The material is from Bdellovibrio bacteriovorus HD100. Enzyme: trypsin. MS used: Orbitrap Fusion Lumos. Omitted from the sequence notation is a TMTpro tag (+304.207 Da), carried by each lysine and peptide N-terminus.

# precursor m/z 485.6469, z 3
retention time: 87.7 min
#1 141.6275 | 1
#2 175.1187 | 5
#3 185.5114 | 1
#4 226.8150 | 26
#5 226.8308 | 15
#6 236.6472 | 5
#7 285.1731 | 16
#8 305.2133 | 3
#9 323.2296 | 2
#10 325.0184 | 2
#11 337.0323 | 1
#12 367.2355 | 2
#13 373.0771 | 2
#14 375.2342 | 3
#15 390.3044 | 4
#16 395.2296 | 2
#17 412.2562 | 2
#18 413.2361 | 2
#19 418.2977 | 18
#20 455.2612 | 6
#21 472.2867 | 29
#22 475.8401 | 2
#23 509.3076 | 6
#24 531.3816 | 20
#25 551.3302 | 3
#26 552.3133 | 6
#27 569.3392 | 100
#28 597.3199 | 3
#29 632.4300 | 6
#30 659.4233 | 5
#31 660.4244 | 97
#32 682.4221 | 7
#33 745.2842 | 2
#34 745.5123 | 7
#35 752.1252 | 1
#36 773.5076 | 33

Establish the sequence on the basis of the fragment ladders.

Precursor at m/z 485.6469 and 3+, hence neutral mass 1453.919 Da.

y series, C-terminal end first, starting from the mass of water plus a proton (19.018):
y1 175.1187: +156.1009 = R
y3 375.2342: +200.1155 = a gap (could be L/I + S, or T + V, in either order)
y4 472.2867: +97.0525 = P
y5 569.3392: +97.0525 = P
y6 682.4221: +113.0829 = L/I
Last y ion to whole peptide (MH+): 772.50 = a gap, left open

b series, read from the N-terminus, beginning at a proton (1.007):
b1 418.2977: +417.2904 = L/I with the terminal +304.21
b2 531.3816: +113.0839 = L/I
b3 660.4244: +129.0428 = E
b4 773.5076: +113.0832 = L/I

Together the steps give LLELLPP[200.1155 Da]R, with each open stretch written as its mass. I and L are not distinguished.

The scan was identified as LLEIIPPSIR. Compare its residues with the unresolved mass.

200.1155 = SI (calculated 200.116)
Its calculated mass is 1453.919 Da, and the precursor gives 1453.919.

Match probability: 99%
What each peak is: y1 175.1187, y3 375.2342, y4 472.2867, y4^2 236.6472, y5 569.3392, y5^2 285.1731, y6 682.4221, b1 418.2977, b2 531.3816, b3 660.4244, b4 773.5076, y4-NH3 455.2612, y5-H2O 551.3302, y5-NH3 552.3133, a1 390.3044, a3 632.4300, a4 745.5123, internal IPPS 395.2296, tag ion 305.2133